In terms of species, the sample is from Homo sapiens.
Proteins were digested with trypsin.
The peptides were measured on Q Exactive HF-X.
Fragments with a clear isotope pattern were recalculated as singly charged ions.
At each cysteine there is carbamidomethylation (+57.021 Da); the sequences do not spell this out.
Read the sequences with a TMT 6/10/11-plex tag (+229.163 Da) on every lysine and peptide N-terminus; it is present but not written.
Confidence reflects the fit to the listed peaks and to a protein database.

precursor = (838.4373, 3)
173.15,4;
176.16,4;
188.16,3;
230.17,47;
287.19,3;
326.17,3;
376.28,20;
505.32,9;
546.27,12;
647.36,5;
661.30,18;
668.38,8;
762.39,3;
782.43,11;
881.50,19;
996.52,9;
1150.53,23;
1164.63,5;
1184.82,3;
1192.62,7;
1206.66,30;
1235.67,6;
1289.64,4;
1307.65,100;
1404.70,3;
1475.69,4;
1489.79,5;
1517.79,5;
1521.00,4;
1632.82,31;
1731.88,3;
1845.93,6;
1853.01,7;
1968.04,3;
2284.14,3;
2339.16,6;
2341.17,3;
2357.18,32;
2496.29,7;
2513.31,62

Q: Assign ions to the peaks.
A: {"intact tag": 230.17, "b1": 287.19, "internal DPI": 326.17, "y1": 376.28, "y2": 505.32, "b4": 546.27, "internal DSSK": 647.36, "b5": 661.30, "y3": 668.38, "y4": 782.43, "y5": 881.50, "y6": 996.52, "a8": 1164.63, "b8": 1192.62, "y8": 1206.66, "b9-18": 1289.64, "b9": 1307.65, "b10": 1404.70, "a11": 1489.79, "b11": 1517.79, "b12": 1632.82, "b13": 1731.88, "b14": 1845.93, "y12": 1853.01, "y13": 1968.04, "p": 2513.31}

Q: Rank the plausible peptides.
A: GGSDDSSKDPIDVNYEK
Posterior probability: 0.99

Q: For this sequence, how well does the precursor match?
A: The mass error is 0.0 ppm, as the calculated m/z is 838.4373.

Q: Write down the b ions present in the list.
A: b1, b4, b5, b8, b9, b10, b11, b12, b13 and b14.

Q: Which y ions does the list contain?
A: y1, y2, y3, y4, y5, y6, y8, y12 and y13.

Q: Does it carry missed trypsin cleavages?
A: 1, on the C-terminal side of K8.